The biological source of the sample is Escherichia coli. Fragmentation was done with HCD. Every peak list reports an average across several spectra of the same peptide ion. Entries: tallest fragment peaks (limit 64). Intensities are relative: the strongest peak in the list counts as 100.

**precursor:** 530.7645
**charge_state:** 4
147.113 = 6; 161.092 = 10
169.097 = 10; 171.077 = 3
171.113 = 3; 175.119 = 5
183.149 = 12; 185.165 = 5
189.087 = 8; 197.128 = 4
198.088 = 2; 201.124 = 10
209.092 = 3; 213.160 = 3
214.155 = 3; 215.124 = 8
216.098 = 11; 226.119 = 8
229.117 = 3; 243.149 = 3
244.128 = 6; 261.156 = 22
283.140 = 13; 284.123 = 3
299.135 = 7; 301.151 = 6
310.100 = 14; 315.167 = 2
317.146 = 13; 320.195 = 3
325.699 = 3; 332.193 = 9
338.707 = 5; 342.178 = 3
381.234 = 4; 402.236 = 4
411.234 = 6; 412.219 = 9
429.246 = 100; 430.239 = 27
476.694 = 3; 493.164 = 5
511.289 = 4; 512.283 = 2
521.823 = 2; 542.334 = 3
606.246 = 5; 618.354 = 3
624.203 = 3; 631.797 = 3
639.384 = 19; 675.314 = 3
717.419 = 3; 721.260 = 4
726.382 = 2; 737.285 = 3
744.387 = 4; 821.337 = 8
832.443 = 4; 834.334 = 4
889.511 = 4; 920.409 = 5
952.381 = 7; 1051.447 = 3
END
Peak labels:
- y1, 147.113
- a2, 161.092
- int. PA, 169.097
- b2-18, 171.077
- int. LV-28, 185.165
- b2, 189.087
- int. SQ-18, 198.088
- int. LV, 213.160
- y4^2, 215.124
- int. SQ, 216.098
- y2-18, 243.149
- y2-17, 244.128
- y2, 261.156
- int. PAN, 283.140
- b3-18, 299.135
- y3-17, 315.167
- b3, 317.146
- y6^2, 320.195
- y3, 332.193
- y4-18, 411.234
- b4-18, 412.219
- y4, 429.246
- b5-18, 511.289
- y5, 542.334
- y6, 639.384
- b7-18, 726.382
- b7, 744.387
Putative peptide: TSQLVSQIC[Carbamidomethyl]N[HexNAc]M[Oxidation]PIPANK
P(correct): 0.98
Other possibilities: none
Calculated monoisotopic mass: 2119.0289 Da; Intensity explained: 60%; Bond coverage: 9 of 16